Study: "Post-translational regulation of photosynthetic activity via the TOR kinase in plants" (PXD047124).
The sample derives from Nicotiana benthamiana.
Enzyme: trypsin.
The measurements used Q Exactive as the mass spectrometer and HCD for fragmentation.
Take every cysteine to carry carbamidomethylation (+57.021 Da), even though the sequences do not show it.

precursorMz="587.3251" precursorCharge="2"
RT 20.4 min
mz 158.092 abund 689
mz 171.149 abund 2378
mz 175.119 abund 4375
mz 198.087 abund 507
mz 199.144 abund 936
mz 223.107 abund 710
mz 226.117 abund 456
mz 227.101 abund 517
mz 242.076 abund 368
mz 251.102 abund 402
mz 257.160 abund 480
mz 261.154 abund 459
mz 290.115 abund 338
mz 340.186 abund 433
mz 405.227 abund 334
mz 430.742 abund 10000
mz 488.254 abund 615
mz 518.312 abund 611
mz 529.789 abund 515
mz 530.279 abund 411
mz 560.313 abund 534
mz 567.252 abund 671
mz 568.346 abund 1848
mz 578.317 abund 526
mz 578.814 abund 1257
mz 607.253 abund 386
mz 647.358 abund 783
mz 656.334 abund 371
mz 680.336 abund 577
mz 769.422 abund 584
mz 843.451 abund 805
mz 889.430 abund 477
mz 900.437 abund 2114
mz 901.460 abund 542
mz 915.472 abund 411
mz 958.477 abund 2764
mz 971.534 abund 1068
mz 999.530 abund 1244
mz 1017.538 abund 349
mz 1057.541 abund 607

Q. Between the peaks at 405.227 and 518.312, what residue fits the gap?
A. With a residue mass of 113.084, leucine or isoleucine (L/I) matches the gap of 113.085.

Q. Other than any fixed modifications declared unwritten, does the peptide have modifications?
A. No.

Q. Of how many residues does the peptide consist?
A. Its length is 10 residues.

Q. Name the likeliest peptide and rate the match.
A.
1) VVDGREIMVR - high

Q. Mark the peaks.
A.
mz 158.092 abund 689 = y1-17
mz 171.149 abund 2378 = a2
mz 175.119 abund 4375 = y1
mz 198.087 abund 507 = ?
mz 199.144 abund 936 = b2
mz 223.107 abund 710 = ?
mz 226.117 abund 456 = ?
mz 227.101 abund 517 = ?
mz 242.076 abund 368 = ?
mz 251.102 abund 402 = ?
mz 257.160 abund 480 = y2-17
mz 261.154 abund 459 = ?
mz 290.115 abund 338 = ?
mz 340.186 abund 433 = ?
mz 405.227 abund 334 = y3
mz 430.742 abund 10000 = y7^2
mz 488.254 abund 615 = y8^2
mz 518.312 abund 611 = y4
mz 529.789 abund 515 = ?
mz 530.279 abund 411 = internal-REIM
mz 560.313 abund 534 = ?
mz 567.252 abund 671 = ?
mz 568.346 abund 1848 = ?
mz 578.317 abund 526 = p-18^2
mz 578.814 abund 1257 = p-17^2
mz 607.253 abund 386 = ?
mz 647.358 abund 783 = y5
mz 656.334 abund 371 = b6
mz 680.336 abund 577 = ?
mz 769.422 abund 584 = b7
mz 843.451 abund 805 = y7-17
mz 889.430 abund 477 = ?
mz 900.437 abund 2114 = ?
mz 901.460 abund 542 = ?
mz 915.472 abund 411 = ?
mz 958.477 abund 2764 = y8-17
mz 971.534 abund 1068 = a9
mz 999.530 abund 1244 = b9
mz 1017.538 abund 349 = ?
mz 1057.541 abund 607 = y9-17

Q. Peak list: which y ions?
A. y1, y3, y4, y5, y7 and y8.